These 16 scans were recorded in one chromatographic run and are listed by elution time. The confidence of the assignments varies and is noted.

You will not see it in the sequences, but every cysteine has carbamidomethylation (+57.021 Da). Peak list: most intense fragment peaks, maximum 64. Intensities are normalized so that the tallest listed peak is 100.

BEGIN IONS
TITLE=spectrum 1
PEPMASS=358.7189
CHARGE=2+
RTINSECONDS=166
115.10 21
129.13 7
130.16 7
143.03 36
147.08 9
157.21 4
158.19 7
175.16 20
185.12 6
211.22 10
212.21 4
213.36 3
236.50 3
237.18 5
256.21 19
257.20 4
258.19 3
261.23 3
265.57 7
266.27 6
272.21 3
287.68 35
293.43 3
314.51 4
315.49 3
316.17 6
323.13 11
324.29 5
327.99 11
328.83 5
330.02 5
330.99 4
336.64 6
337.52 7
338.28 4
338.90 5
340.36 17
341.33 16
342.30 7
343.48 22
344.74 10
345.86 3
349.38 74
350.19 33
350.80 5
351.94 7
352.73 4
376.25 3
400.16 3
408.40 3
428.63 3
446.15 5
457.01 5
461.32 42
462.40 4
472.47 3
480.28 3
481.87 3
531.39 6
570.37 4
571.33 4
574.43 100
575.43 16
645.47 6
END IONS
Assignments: 147.08 [y1 +K]; 461.32 [y4 +SVQ]; 574.43 [y5 +I]; 287.68 [y5++]; 645.47 [y6 +A]; 323.13 [y6++]; 143.03 [b2 +AA]; 256.21 [b3 +I]; 570.37 [b6 +SVQ]; 129.13 [y1-H2O]; 115.10 [a2]; 349.38 [prec-H2O++]; 462.40 [y4 isotope]; 575.43 [y5 isotope]
Best candidate: AAISVQK
Reliability: likely

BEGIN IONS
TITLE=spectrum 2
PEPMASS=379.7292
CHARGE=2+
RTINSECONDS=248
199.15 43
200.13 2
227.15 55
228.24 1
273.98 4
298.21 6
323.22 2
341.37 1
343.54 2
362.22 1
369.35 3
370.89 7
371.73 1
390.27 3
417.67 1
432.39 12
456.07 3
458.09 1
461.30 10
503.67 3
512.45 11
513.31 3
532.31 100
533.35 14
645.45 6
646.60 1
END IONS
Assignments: 390.27 [y3 +NTR]; 461.30 [y4 +A]; 532.31 [y5 +A]; 645.45 [y6 +L]; 227.15 [b2 +IL]; 298.21 [b3 +A]; 369.35 [b4 +A]; 199.15 [a2]; 370.89 [prec-H2O++]; 533.35 [y5 isotope]; 646.60 [y6 isotope]
Best candidate: ILAANTR
Reliability: likely

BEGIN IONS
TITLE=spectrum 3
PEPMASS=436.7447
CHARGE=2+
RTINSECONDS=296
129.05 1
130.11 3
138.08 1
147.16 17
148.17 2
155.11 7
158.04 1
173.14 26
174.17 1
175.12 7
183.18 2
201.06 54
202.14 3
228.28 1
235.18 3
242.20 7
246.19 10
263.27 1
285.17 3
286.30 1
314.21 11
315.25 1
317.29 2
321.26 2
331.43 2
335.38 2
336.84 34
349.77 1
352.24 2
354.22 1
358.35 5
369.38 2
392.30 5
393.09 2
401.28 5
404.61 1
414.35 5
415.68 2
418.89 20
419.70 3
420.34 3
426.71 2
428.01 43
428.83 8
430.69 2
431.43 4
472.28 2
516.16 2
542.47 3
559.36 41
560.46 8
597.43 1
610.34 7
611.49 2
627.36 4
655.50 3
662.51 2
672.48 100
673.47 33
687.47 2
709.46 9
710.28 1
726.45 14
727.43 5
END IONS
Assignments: 147.16 [y1 +K]; 246.19 [y2 +V]; 317.29 [y3 +A]; 431.43 [y4 +N]; 559.36 [y5 +Q]; 672.48 [y6 +I]; 336.84 [y6++]; 401.28 [y7++ +E]; 201.06 [b2 +AE]; 314.21 [b3 +I]; 627.36 [b6 +QNA]; 726.45 [b7 +V]; 130.11 [y1-NH3]; 655.50 [y6-NH3]; 610.34 [b6-NH3]; 709.46 [b7-NH3]; 173.14 [a2]; 428.01 [prec-H2O++]; 560.46 [y5 isotope]; 611.49 [b6-NH3 isotope]; 673.47 [y6 isotope]; 710.28 [b7-NH3 isotope]; 727.43 [b7 isotope]
Best candidate: AEIQNAVK
Reliability: confident
Modified residues: none; Formula: C37H65N11O13; Mass error: -1.7 ppm; Explained intensity: 78%; Cleavages seen: 7 of 7

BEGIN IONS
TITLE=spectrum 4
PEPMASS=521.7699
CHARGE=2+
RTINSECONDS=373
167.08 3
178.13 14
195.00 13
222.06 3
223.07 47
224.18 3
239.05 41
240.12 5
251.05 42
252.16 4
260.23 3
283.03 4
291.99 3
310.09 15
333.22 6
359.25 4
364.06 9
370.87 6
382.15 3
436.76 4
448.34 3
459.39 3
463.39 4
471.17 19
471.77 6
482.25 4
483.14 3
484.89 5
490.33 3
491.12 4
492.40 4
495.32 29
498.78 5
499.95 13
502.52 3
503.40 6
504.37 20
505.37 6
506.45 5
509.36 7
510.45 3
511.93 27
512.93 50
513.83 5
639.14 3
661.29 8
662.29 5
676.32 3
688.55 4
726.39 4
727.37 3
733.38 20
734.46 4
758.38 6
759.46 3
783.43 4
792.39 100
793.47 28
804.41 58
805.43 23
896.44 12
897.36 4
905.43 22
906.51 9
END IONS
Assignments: 333.22 [y3 +GEK]; 661.29 [y6 +TNL]; 792.39 [y7 +M]; 905.43 [y8 +I]; 251.05 [b2 +HI]; 382.15 [b3 +M]; 896.44 [b8]; 364.06 [b3-H2O]; 223.07 [a2]; 512.93 [prec-H2O++]; 793.47 [y7 isotope]; 897.36 [b8 isotope]; 906.51 [y8 isotope]
Best candidate: HIMTNLGEK
Reliability: likely

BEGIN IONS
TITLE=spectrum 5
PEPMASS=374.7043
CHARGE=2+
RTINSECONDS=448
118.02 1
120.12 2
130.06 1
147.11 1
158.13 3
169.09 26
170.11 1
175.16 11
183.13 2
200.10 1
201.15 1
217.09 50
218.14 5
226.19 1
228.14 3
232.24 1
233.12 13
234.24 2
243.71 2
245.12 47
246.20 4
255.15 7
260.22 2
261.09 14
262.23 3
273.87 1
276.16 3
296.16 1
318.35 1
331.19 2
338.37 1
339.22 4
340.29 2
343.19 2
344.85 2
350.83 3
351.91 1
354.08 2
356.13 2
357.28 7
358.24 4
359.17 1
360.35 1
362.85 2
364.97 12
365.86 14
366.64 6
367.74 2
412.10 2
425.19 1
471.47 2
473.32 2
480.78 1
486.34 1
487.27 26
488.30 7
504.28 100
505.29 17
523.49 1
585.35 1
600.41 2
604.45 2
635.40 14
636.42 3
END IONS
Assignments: none made
Best candidate: none found

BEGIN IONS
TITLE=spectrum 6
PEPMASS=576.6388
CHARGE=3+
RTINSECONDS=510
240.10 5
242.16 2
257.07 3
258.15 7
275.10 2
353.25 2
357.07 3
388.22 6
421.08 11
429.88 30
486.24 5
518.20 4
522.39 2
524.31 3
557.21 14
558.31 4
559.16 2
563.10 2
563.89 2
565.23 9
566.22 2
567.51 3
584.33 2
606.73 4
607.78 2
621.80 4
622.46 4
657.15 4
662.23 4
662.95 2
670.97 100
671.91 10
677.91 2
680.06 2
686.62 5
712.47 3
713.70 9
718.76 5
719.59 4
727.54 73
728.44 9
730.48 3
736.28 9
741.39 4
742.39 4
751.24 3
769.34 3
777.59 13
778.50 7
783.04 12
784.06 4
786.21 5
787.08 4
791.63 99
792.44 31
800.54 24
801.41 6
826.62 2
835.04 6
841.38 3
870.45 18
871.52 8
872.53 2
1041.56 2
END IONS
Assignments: 800.54 [y7]; 1041.56 [b9]; 713.70 [b13++]; 777.59 [b14++ +Q]; 524.31 [b5-H2O]; 801.41 [y7 isotope]
Best candidate: DARAKQEELEAALQR
Reliability: possible

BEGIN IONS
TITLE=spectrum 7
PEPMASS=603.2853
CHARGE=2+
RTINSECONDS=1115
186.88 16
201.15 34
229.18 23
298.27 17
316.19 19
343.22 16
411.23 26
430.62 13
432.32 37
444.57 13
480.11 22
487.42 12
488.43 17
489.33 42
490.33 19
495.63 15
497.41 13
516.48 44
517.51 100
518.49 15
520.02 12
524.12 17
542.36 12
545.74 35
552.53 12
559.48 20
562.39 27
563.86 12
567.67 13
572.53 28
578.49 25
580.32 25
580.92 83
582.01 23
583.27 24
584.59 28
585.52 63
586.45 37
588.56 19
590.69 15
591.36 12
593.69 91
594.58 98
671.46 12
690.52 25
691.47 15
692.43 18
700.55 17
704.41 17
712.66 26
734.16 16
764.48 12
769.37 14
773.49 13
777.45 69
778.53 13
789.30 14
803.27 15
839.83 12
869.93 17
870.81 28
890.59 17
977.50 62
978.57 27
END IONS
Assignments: 562.39 [y4]; 690.52 [y5 +Q]; 777.45 [y6 +S]; 890.59 [y7 +L]; 977.50 [y8 +S]; 489.33 [y8++]; 545.74 [y9++ +I]; 229.18 [b2 +DI]; 316.19 [b3 +S]; 516.48 [b5 +LS]; 773.49 [b7 +QE]; 298.27 [b3-H2O]; 411.23 [b4-H2O]; 201.15 [a2]; 594.58 [prec-H2O++]; 778.53 [y6 isotope]; 978.57 [y8 isotope]
Best candidate: DISLSQEEER
Reliability: probable
Modified residues: none; Formula: C48H80N14O22; Mass error: -0.9 ppm; Explained intensity: 35%; Cleavages seen: 7 of 9

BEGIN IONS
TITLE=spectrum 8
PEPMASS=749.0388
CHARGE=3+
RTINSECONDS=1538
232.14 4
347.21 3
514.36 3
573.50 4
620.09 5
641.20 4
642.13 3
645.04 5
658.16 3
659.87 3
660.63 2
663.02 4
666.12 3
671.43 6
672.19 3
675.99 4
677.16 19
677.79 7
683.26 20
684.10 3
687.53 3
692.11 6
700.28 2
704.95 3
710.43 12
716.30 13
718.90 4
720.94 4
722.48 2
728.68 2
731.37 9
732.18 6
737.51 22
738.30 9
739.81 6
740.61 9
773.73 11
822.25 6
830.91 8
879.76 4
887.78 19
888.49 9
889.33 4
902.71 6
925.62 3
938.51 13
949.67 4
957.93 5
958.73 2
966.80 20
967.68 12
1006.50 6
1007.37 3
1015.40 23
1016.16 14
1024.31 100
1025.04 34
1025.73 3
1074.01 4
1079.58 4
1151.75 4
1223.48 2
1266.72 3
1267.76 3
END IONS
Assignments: none made
Best candidate: unidentified

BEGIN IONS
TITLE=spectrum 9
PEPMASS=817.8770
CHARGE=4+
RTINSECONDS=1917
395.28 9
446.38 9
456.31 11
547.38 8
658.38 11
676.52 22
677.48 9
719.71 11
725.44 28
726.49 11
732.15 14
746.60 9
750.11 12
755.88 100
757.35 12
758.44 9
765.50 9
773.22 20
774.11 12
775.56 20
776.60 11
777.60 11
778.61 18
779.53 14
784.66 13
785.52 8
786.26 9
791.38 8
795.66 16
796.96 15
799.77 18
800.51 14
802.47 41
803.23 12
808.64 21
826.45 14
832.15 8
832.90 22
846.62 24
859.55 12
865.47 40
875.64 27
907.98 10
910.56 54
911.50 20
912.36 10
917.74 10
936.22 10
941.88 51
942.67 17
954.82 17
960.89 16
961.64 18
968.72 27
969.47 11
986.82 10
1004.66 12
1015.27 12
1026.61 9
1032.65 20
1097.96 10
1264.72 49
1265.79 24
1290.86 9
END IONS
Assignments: 446.38 [y4]; 547.38 [y5 +T]; 676.52 [y6 +E]; 775.56 [y7 +V]; 846.62 [y8 +A]; 917.74 [y9 +A]; 1004.66 [y10 +S]; 875.64 [b16++]; 968.72 [b18++ +GE]; 1097.96 [b21++ +SGN]; 755.88 [b22+++ +A]; 865.47 [b26+++]; 941.88 [b28+++ +ET]; 732.15 [y15++ or b21+++]; 677.48 [y6 isotope]; 776.60 [y7 isotope]
Best candidate: RYCLAAMASGGCTHNVGESGNASAAVETGTLR
Reliability: probable
Modified residues: only the fixed ones; Formula: C131H214N44O48S3; Mass error: -0.9 ppm; Explained intensity: 34%; Cleavages seen: 10 of 31

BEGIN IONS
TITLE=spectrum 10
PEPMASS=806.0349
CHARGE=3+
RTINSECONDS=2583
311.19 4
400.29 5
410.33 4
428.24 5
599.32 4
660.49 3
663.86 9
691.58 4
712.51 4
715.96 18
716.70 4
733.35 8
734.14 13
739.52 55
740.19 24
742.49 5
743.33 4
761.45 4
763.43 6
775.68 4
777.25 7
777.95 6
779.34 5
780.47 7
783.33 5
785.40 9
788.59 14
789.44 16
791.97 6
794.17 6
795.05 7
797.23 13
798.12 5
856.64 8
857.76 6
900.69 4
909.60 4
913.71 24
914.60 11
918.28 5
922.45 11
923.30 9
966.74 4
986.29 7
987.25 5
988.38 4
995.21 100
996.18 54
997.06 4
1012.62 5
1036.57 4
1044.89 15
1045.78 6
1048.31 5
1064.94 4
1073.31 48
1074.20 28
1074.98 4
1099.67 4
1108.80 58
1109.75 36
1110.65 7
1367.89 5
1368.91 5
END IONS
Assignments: none made
Best candidate: unassigned

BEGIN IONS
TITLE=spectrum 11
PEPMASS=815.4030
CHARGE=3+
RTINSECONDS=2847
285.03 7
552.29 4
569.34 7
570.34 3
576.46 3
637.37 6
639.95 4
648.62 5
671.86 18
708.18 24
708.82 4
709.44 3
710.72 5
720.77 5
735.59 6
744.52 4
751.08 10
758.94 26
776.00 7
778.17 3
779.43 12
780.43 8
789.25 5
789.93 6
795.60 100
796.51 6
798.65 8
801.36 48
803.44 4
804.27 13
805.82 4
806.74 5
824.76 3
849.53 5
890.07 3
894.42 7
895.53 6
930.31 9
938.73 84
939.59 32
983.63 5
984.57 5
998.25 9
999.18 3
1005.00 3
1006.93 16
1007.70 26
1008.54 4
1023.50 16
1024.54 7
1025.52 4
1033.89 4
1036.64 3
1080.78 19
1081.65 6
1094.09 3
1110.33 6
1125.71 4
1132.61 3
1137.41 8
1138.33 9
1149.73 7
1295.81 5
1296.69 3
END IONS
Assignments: none made
Best candidate: no reliable match

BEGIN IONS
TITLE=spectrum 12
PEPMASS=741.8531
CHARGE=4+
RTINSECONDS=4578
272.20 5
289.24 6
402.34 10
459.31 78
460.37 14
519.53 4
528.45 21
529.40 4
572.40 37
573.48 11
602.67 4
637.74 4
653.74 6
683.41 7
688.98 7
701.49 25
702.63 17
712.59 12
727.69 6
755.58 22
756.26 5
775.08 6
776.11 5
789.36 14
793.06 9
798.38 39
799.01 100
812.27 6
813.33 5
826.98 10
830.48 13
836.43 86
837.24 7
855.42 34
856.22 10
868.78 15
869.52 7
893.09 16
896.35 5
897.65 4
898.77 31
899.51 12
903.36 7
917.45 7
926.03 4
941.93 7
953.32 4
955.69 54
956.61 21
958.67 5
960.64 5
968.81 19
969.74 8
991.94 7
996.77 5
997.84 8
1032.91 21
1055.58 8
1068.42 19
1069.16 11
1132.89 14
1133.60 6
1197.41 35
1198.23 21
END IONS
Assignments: none made
Best candidate: none found

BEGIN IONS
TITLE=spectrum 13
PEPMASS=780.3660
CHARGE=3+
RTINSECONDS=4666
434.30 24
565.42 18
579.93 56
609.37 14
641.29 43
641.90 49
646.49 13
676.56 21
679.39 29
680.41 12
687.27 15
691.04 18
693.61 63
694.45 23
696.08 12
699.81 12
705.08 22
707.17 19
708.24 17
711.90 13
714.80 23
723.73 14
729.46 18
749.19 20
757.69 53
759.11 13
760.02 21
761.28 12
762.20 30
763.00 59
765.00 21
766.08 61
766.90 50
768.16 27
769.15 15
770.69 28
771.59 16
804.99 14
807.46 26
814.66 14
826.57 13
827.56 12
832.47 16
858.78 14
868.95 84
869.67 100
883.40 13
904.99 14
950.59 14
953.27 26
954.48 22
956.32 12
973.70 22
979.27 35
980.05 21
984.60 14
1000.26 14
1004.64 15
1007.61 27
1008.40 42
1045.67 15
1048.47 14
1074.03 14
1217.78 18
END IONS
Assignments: 434.30 [y4]; 565.42 [y5 +M]; 679.39 [y6 +N]; 826.57 [y7 +F]; 766.08 [y13++]; 858.78 [y15++ +AI]; 1000.26 [y17++ +PW]; 1048.47 [y18++ +P]; 807.46 [b7]; 953.27 [b16++]; 680.41 [y6 isotope]
Best candidate: ELPPWAIFNGEEEFNMTTGR at M+1
Reliability: probable
Modified residues: none; Formula: C105H152N26O33S; Explained intensity: 16%; Cleavages seen: 8 of 19

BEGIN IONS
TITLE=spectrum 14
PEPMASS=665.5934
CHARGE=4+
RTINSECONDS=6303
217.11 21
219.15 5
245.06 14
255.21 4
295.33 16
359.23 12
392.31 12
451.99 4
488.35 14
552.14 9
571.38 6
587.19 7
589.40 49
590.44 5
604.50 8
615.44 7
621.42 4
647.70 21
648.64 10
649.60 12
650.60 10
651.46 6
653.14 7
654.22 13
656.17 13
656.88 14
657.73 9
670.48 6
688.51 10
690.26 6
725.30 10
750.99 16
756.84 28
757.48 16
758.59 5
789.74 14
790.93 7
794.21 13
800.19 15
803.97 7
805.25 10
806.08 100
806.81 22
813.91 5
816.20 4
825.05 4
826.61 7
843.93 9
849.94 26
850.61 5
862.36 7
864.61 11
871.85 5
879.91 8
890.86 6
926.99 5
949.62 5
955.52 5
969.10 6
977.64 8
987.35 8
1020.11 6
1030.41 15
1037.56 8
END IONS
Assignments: 1030.41 [y10]; 794.21 [y16++]; 879.91 [b17++]
Best candidate: FLIDNGADINARNASGETPLMVAAAK
Reliability: unlikely

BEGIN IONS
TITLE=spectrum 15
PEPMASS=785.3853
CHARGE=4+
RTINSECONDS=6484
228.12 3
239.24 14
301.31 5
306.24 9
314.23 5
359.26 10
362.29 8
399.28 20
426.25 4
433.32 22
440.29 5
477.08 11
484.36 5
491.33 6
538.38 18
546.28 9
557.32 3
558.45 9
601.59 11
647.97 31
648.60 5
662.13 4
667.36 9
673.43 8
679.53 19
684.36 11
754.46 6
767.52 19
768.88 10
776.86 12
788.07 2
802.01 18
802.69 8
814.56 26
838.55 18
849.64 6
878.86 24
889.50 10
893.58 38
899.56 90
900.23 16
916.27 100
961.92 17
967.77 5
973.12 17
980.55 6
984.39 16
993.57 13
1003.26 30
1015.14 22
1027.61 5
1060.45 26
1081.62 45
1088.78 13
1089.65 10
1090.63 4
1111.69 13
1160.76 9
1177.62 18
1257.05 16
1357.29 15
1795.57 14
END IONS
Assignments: none made
Best candidate: unassigned

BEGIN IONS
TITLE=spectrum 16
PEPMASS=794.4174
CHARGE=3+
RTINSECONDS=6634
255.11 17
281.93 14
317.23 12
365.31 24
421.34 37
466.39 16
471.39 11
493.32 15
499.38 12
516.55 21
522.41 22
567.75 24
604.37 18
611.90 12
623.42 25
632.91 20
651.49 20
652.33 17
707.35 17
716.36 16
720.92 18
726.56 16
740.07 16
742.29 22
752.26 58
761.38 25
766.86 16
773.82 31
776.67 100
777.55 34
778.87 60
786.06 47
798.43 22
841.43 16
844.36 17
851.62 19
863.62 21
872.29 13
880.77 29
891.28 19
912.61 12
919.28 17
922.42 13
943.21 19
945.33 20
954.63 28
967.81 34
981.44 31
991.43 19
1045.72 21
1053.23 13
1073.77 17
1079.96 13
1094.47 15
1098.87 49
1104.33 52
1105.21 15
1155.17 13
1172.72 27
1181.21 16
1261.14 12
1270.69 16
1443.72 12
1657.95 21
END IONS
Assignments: 421.34 [y3 +FVR]; 522.41 [y4 +T]; 623.42 [y5 +T]; 752.26 [y6 +E]; 851.62 [y7 +V]; 922.42 [y8 +A]; 720.92 [y13++]; 1098.87 [y20++]; 499.38 [b5]; 981.44 [b19++]; 1104.33 [b21++ +FV]; 611.90 [y11-H2O++]; 255.11 [b3-H2O]; 1270.69 [b12-H2O]; 1045.72 [b20-H2O++]; 471.39 [a5 or b9++]
Best candidate: NASLIDEVVVTFGNAVETTFVR
Reliability: probable
Modified residues: none; Formula: C106H169N27O35; Mass error: +1.2 ppm; Explained intensity: 28%; Cleavages seen: 10 of 21

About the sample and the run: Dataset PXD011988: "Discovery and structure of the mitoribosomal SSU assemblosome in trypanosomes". The specimen is from Trypanosoma brucei brucei TREU927. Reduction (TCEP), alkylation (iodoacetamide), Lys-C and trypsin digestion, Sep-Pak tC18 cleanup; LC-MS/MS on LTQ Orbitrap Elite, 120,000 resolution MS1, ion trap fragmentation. The sample: strain: TREU927; material: affinity-purified mitoribosomal small subunit assembly intermediate. The digesting enzyme was trypsin. Run on LTQ Orbitrap Elite. The fragment scans are low resolution (about ±0.5 m/z).